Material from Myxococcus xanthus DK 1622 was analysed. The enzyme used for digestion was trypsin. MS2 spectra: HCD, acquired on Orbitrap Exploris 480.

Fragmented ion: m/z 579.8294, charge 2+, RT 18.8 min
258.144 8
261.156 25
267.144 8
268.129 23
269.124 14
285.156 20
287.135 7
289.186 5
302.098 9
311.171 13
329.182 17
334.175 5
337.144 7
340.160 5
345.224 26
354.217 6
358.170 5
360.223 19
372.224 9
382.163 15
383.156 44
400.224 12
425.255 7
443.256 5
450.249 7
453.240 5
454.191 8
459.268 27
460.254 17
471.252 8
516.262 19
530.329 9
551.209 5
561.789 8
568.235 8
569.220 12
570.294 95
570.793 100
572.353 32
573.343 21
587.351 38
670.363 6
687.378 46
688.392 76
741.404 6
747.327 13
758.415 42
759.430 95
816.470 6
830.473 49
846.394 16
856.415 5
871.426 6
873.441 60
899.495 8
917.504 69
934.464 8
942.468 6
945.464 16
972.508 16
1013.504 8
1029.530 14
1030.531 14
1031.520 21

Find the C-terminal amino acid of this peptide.
Lysine [K].

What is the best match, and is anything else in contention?
1. AGLSAATGGIVGGK (near certain)

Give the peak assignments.
258.144: int. GLS; 261.156: y_3; 287.135: int. ATGG; 311.171: b_4-H2O; 329.182: b_4; 360.223: y_4; 450.249: y_11-H2O++; 453.240: b_6-H2O; 471.252: b_6; 530.329: y_6; 587.351: y_7; 688.392: y_8; 759.430: y_9; 830.473: y_10; 899.495: y_11-H2O; 917.504: y_11
Another precursor seems to contribute: QGVDADINGLR [z=2] - 285.156: b_3; 345.224: y_3; 459.268: y_4; 572.353: y_5; 687.378: y_6; 758.415: y_7; 873.441: y_8; 972.508: y_9; 1029.530: y_10